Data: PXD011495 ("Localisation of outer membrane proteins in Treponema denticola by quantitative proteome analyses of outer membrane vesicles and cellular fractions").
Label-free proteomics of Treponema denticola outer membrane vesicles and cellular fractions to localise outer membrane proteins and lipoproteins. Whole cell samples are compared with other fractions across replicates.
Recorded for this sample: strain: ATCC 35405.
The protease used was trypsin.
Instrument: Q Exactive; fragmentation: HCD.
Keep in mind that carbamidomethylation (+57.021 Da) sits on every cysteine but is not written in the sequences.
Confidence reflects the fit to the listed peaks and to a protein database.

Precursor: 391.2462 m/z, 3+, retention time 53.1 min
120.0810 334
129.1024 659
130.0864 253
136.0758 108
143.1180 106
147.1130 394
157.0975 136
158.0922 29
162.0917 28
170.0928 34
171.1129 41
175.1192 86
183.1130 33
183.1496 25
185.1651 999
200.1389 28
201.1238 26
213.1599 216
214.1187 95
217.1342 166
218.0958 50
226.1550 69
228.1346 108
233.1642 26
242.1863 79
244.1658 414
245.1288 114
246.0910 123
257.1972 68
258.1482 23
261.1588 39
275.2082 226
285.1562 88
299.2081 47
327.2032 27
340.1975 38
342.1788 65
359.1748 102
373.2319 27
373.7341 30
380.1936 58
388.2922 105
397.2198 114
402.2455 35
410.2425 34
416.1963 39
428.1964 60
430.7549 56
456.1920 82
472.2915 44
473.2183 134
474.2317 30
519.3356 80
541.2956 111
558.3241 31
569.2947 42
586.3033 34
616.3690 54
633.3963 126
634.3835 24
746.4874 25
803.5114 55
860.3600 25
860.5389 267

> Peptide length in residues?
Its length is 11 residues.

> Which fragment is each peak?
147.1130 -> y1; 275.2082 -> y2; 388.2922 -> y3; 519.3356 -> y4; 373.7341 -> y6^2; 402.2455 -> y7^2; 430.7549 -> y8^2; 213.1599 -> b2; 129.1024 -> y1-18; 130.0864 -> y1-17; 257.1972 -> y2-18; 185.1651 -> a2; 214.1187 -> int(VGG); 228.1346 -> int(GGL); 285.1562 -> int(GLN); 327.2032 -> int(IVGG); 342.1788 -> int(GGLN); 359.1748 -> int(LNM); 416.1963 -> int(GLNM)

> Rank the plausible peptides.
VIVGGLNMIKK [99%]

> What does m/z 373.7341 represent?
At m/z 373.7341 the ion is y6^2, which denotes the last 6 residues (LNMIKK), charge 2+.